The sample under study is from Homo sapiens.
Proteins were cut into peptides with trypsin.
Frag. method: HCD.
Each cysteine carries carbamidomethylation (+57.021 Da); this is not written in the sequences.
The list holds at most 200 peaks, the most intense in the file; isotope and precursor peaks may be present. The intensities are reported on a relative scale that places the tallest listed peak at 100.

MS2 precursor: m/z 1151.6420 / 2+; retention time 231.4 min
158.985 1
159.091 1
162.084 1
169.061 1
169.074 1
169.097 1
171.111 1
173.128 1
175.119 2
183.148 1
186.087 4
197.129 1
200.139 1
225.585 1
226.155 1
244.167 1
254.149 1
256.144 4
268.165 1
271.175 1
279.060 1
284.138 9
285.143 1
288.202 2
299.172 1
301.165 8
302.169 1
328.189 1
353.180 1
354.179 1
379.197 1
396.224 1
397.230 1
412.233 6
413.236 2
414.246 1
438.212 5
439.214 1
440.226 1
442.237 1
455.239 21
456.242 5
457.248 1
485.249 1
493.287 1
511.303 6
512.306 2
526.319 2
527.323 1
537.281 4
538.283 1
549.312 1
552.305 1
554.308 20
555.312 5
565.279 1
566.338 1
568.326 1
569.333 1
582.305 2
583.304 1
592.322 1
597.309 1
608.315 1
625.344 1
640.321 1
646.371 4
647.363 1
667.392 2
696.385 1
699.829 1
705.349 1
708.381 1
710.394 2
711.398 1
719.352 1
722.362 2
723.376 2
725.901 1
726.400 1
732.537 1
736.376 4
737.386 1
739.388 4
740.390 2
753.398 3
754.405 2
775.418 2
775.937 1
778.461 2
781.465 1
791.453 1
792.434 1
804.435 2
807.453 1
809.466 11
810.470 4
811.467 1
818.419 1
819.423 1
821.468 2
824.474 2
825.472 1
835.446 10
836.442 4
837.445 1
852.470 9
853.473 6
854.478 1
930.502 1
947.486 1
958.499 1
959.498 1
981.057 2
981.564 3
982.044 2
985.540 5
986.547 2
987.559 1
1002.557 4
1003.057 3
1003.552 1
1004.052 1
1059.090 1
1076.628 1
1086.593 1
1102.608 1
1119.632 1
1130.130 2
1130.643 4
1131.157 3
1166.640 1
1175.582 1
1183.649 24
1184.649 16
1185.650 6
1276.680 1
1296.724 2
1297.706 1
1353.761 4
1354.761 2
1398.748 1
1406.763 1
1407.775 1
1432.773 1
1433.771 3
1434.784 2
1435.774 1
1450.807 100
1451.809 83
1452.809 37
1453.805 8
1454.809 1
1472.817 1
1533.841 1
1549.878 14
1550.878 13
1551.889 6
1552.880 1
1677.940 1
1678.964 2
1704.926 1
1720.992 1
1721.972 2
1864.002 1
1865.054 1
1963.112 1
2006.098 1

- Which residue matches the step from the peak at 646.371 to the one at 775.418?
  Peak-to-peak difference 129.047; matches glutamate (E), residue mass 129.043.

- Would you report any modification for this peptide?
  Yes. To report: carbamylation on K6.

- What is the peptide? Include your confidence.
  1) ANIPWK[Carbamyl]VPGLPTPIENMILR [fairly confident, 85%]
2) [Carbamyl]-ANIPWKVPGLPTPIENMILR [doubtful, 15%]
The peaks do not settle the modification site.

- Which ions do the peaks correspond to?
  imm W = 159.091; b2-NH3 = 169.061; GL internal = 171.111; y1 = 175.119; b2 = 186.087; VP internal = 197.129; VPG internal = 254.149; PW-CO internal = 256.144; PGL internal = 268.165; a3 = 271.175; PW internal = 284.138; PW internal isotope = 285.143; y2 = 288.202; b3 = 299.172; b4-NH3 = 379.197; b4 = 396.224; b4 isotope = 397.230; PWK[Carbamyl] internal = 455.239; PWK[Carbamyl] internal isotope = 456.242; PWK[Carbamyl] internal 2nd isotope = 457.248; PTPIE internal = 538.283; a5 = 554.308; a5 isotope = 555.312; b5-NH3 = 565.279; IPWK[Carbamyl] internal = 568.326; b5 = 582.305; b5 isotope = 583.304; y10 2+ = 592.322; y5 = 646.371; PWK[Carbamyl]VPG internal = 708.381; y13 2+ = 725.901; y13 2+ isotope = 726.400; b6-NH3 = 736.376; b6-NH3 isotope = 737.386; b6 = 753.398; b6 isotope = 754.405; y6 = 775.418; a7 = 824.474; a7 isotope = 825.472; b7-NH3 = 835.446; b7-NH3 isotope = 836.442; b7-NH3 2nd isotope = 837.445; b7 = 852.470; b7 isotope = 853.473; b7 2nd isotope = 854.478; y8 = 985.540; y8 isotope = 986.547; y8 2nd isotope = 987.559; y17 2+ = 1002.557; y17 2+ isotope = 1003.057; y17 2+ 2nd isotope = 1003.552; y17 2+ 3rd isotope = 1004.052; y18 2+ = 1059.090; y9 = 1086.593; b10-NH3 = 1102.608; b10 = 1119.632; y10-NH3 = 1166.640; y10 = 1183.649; y10 isotope = 1184.649; y10 2nd isotope = 1185.650; y11 = 1296.724; y12 = 1353.761; y12 isotope = 1354.761; y13-NH3 = 1433.771; y13-NH3 isotope = 1434.784; y13 = 1450.807; y13 isotope = 1451.809; y13 2nd isotope = 1452.809; y13 3rd isotope = 1453.805; y14 = 1549.878; y14 isotope = 1550.878; y14 2nd isotope = 1551.889; y14 3rd isotope = 1552.880; y15 = 1720.992

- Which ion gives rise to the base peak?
  m/z 1450.807 is identified as y13, representing the last 13 residues (PGLPTPIENMILR), charge 1+.